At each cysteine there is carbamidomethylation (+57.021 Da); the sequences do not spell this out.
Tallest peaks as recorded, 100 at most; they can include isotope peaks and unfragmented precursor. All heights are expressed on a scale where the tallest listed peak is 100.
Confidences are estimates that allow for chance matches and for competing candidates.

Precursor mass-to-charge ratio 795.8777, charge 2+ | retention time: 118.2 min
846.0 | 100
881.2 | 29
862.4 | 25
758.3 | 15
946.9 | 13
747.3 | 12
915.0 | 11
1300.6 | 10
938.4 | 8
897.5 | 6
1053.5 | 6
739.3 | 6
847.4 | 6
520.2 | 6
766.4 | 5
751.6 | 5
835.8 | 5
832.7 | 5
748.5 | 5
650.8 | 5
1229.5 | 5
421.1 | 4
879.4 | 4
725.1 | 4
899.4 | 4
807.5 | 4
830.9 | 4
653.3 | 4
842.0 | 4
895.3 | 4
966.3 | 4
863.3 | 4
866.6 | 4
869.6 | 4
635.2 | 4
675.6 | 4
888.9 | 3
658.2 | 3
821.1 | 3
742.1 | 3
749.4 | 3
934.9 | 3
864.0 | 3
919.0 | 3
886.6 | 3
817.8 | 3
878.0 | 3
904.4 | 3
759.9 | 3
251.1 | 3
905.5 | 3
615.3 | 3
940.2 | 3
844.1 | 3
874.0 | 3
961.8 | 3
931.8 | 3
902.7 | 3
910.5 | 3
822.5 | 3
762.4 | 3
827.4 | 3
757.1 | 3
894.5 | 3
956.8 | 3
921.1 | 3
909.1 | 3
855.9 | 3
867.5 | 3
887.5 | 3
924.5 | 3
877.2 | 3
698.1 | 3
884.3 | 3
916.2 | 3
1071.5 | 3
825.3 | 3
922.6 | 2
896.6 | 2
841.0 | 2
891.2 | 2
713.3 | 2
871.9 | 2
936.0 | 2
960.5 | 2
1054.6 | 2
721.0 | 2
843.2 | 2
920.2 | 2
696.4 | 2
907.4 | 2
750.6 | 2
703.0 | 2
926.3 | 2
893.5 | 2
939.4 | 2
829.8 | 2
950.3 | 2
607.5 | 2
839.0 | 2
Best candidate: [Acetyl]-SQYVSSMIKYAQSG (0.99)
Modifications: acetylation on the N-terminus; Chemical formula: C69H107N17O24S; Mass error: +0.8 ppm; Protein match: Staphylococcal nuclease domain-containing protein 1 (snd1, Q9Y7U7); Location: 2-15; Organism: Schizosaccharomyces pombe; Order not shown by the fragments: S1-Y3, K9-Y10, Q12-S13
Interpreted peaks:
- 653.3: y(6)
- 766.4: y(7)
- 897.5: y(8)
- 1071.5: y(10)
- 421.1: b(3)
- 520.2: b(4)
- 825.3: b(7)
- 938.4: b(8)
- 1229.5: b(10)
- 1300.6: b(11)
- 758.3: b(13)++
- 879.4: y(8)-H2O
- 1053.5: y(10)-H2O
- 939.4: b(8) M+1
- 1054.6: y(10)-H2O M+1

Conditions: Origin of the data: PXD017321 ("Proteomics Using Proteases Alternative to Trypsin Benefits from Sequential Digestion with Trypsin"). The sample analysed here came from Schizosaccharomyces pombe OY26. Recorded for this sample: strain: oy26; material: whole cell lysate; extract: in-gel digest with AspN. Peptides were produced with Asp-N as the protease. Fragmentation: CID; instrument: LTQ Orbitrap Elite. Fragment masses are of low resolution, good to about 0.5 m/z.